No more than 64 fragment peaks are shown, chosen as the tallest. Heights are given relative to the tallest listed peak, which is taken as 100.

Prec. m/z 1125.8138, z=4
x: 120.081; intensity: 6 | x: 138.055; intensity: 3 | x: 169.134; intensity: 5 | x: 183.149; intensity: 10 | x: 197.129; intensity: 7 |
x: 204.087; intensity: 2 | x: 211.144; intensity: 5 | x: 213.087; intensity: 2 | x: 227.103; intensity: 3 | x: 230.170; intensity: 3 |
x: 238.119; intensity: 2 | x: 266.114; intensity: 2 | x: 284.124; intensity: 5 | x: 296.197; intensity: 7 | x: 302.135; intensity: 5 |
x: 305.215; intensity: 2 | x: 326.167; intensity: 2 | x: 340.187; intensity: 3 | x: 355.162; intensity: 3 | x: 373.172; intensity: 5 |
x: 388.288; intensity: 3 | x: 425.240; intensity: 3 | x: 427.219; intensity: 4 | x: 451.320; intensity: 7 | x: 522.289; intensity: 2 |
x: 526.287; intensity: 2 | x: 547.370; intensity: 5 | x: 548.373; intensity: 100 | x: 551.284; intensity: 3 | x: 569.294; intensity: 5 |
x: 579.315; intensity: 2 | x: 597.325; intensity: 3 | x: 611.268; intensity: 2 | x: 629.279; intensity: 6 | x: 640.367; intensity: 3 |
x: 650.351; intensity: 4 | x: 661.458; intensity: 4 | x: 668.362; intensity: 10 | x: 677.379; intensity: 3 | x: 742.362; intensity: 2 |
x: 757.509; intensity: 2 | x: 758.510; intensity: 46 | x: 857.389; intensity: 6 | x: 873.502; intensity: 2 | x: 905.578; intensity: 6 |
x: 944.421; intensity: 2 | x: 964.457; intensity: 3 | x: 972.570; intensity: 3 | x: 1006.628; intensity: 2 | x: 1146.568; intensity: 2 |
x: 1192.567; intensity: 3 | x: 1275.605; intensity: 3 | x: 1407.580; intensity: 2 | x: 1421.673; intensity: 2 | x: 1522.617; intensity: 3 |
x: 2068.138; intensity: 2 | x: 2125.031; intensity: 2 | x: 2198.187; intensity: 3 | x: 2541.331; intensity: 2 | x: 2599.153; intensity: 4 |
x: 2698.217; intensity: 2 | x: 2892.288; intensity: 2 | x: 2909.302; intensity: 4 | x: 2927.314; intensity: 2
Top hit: ETAAPVVPELSSDIDSSNFDDIEDDK(+304.21)GDVETFPIPK(+304.21), probability 0.90
Modifications: a TMTpro tag on K26 and a TMTpro tag on K36 | Precursor mass error: +0.2 ppm | Intensity explained: 76% | Bond coverage: 12 of 35 | Protein match: Rho-associated protein kinase 2 (Rock2, Q62868) | Taxon: Rattus norvegicus | Precursor neutral mass: 4499.226 Da | Order not fixed by the main ion series: E1-A3, P5-V6, P8-F19, D20-I22, E23-E30
Fragment assignments:
* 451.32 = y(1) +K(+304.21)
* 548.37 = y(2) +P
* 661.46 = y(3) +I
* 758.51 = y(4) +P
* 905.58 = y(5) +F
* 1006.63 = y(6) +T
* 2198.19 = y(14)
* 2541.33 = y(17) +DDI
* 302.14 = b(3) +ETA
* 373.17 = b(4) +A
* 569.29 = b(6) +PV
* 668.36 = b(7) +V
* 213.09 = b(2)-18
* 284.12 = b(3)-18
* 355.16 = b(4)-18
* 551.28 = b(6)-18
* 650.35 = b(7)-18
* 640.37 = a(7)
* 169.13 = int(PV-28)
* 183.15 = int(PI-28)
* 197.13 = int(PV)
* 211.14 = int(PI)
* 227.10 = int(PE)
* 296.20 = int(PVV)
* 340.19 = int(PEL)
* 425.24 = int(VVPE)
* 427.22 = int(PELS)
* 522.29 = int(PVVPE)
* 629.28 = int(PELSSD)
* 120.08 = imm F
* 305.22 = cleaved tag

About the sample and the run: Species: Rattus norvegicus. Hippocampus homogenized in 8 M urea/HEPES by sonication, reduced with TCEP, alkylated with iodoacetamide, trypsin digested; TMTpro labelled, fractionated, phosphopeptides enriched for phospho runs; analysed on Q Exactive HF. For digestion, trypsin was used. Note that the instrument was Q Exactive HF.